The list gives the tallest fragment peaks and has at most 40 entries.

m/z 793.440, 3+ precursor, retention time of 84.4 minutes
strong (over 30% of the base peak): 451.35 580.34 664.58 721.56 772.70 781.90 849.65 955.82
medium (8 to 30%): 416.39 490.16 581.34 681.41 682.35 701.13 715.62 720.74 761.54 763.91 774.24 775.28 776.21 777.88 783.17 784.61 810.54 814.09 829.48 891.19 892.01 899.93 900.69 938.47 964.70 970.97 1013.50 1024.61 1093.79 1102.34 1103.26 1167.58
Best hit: (tmtpro)-AEAGPVEQQLLQETEK(tmtpro), probability 90%
Explained intensity: 44%
Backbone bonds with an ion: 7 of 15
Source protein: A-kinase anchor protein 9 (AKAP9, Q99996)
Residues: 1985-2000
Measured neutral mass: 2377.298 Da
Stretches of unproven order: A1-V6, E7-L10
Peak assignments: 451.35 [y1+], 580.34 [y2+], 581.34 [y2+ isotope], 664.58 [b10++], 681.41 [y3+], 810.54 [y4+], 829.48 [b6+], 849.65 [b13++], 891.19 [b14-H2O++], 899.93 [b14++], 938.47 [y5+], 955.82 [b15-H2O++], 964.70 [b15++]

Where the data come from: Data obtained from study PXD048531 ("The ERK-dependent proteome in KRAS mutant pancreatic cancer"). Sample source (organism): Homo sapiens. The sample: material: cultured cells; health: pancreatic ductal adenocarcinoma (KRAS mutant); extract: total peptides (global proteome); multiplexed conditions: SCH772984 1 uM vs vehicle (DMSO), 1 h and 24 h; fraction: 8. enzyme=trypsin. MS2 spectra: CID, acquired on Orbitrap Fusion Lumos. The fragment scans are low resolution (about ±0.5 m/z).